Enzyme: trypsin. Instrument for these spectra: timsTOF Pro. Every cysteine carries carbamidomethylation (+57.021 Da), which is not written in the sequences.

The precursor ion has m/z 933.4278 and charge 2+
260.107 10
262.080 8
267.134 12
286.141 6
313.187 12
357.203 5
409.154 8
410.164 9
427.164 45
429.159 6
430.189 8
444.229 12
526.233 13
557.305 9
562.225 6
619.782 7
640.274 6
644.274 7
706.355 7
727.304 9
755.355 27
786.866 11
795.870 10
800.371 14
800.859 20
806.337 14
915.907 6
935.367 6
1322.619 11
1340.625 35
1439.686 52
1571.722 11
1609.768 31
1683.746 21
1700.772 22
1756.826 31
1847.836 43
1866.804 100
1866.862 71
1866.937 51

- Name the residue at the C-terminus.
  Phenylalanine, i.e. F.

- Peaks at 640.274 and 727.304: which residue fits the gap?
  With a residue mass of 87.032, serine (S) matches the gap of 87.030.

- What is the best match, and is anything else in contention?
  AIQMIQDHTTSNVCTF (confidence 99%)

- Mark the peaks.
  267.134 is y2, 313.187 is b3, 409.154 is y3-H2O, 427.164 is y3, 444.229 is b4, 526.233 is y4, 557.305 is b5, 640.274 is y5, 727.304 is y6, 800.371 is b14++, 1322.619 is b12-H2O, 1340.625 is b12, 1439.686 is b13, 1683.746 is b15-NH3, 1700.772 is b15

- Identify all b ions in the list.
  b3, b4, b5, b12, b13, b14 and b15.

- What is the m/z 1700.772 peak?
  The identity of the m/z 1700.772 peak is b15: the first 15 residues (AIQMIQDHTTSNVCT), charge 1+.

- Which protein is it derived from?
  Aminotransferase (Amuc_1589, B2ULM2), residues 259 to 274.